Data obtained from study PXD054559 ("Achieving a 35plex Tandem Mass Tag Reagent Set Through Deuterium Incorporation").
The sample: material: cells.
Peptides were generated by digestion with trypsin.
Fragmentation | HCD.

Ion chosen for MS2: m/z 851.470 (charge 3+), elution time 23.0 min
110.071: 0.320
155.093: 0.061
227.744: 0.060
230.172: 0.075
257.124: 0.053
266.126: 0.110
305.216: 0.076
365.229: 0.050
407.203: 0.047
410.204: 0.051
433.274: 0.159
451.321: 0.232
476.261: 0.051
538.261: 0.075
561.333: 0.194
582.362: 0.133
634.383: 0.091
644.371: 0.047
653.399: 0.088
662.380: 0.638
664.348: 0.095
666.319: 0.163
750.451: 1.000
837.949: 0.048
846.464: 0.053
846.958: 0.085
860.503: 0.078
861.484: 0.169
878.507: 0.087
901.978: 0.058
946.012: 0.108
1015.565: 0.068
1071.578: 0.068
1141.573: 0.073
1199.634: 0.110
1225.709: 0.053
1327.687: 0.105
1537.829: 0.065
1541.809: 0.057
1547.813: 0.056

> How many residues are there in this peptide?
Number of residues: 17.

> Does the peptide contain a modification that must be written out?
Yes, the peptide carries a TMTpro tag on the N-terminus and a TMTpro tag on K17.

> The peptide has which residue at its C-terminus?
Lysine (K)

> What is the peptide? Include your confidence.
[TMTpro]-QQTPPSQQQPLHQPAMK[TMTpro]
Assignment confidence: almost certain, 99%
Close rivals: n/a

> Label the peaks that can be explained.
[(110.071, "imm H"), (257.124, "int QQ"), (266.126, "int HQ"), (305.216, "whole tag"), (410.204, "int PPSQ"), (433.274, "b1"), (451.321, "y1"), (476.261, "int QPLH"), (538.261, "int PPSQQ"), (561.333, "b2"), (582.362, "y2"), (634.383, "a3"), (644.371, "b3-H2O"), (653.399, "y3"), (662.380, "b3"), (666.319, "int PPSQQQ"), (750.451, "y4"), (837.949, "b12++"), (861.484, "y5-NH3"), (878.507, "y5"), (901.978, "b13++"), (946.012, "y14++"), (1015.565, "y6"), (1071.578, "b7"), (1199.634, "b8"), (1225.709, "y8"), (1327.687, "b9"), (1537.829, "b11")]

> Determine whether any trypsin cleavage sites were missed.
No missed sites.